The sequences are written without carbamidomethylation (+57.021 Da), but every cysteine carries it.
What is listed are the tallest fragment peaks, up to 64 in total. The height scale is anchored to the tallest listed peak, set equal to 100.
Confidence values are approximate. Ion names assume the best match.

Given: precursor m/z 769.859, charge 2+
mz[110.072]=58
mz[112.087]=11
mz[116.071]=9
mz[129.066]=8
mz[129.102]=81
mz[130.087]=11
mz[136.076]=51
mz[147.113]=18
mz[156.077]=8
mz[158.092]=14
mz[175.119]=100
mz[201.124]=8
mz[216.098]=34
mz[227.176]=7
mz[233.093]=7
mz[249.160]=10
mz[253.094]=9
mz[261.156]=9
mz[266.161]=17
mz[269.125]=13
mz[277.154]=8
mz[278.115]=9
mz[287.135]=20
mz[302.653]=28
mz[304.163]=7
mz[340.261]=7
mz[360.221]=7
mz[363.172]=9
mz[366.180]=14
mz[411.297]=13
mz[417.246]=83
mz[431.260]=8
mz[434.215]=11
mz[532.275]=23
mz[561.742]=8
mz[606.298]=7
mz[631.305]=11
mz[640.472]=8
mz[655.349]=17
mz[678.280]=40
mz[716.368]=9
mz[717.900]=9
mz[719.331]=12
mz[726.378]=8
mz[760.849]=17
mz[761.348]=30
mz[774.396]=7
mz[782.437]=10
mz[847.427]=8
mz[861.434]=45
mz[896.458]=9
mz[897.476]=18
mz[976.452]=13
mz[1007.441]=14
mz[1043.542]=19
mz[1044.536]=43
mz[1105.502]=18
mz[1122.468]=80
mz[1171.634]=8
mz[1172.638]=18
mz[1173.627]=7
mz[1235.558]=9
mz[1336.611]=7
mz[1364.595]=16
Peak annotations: {"y1 +R": 175.119, "y2 +E": 304.163, "y3 +L": 417.246, "y4 +D": 532.275, "y6 +LE": 774.396, "y7 +S": 861.434, "y8 +D": 976.452, "y9 +E": 1105.502, "y10^2+ +R": 631.305, "b2 +YN": 278.115, "b3 +R": 434.215, "b5 +ED": 678.280, "b8 +SLE": 1007.441, "b9 +D": 1122.468, "b9^2+": 561.742, "b10 +L": 1235.558, "b11 +E": 1364.595, "y1-NH3": 158.092, "y2-NH3": 287.135, "precursor-H2O^2+": 760.849, "precursor-NH3^2+": 761.348, "SL internal": 201.124, "R-NH3 immonium": 112.087, "Y immonium": 136.076}
Best match: YNREDSLEDLER, 0.99
Modified residues: none
Bonds covered: 9 of 11
Protein: Transmembrane 9 superfamily member (EmuJ_000042800, A0A087VWY3)
Protein's organism: Echinococcus multilocularis
Precursor neutral mass: 1537.703 Da
Stretches of unproven order: Y1-N2, L7-E8

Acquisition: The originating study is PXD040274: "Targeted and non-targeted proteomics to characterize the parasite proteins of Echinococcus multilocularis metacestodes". Taxon: Echinococcus multilocularis. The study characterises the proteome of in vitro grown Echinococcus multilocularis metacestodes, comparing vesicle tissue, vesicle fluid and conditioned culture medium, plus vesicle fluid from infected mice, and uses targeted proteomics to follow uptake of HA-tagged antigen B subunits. Recorded for this sample: material: metacestode vesicle tissue; method: nanoLC C18, Q Exactive, data-dependent label-free. Digest: trypsin. The technique used to fragment the peptides was HCD.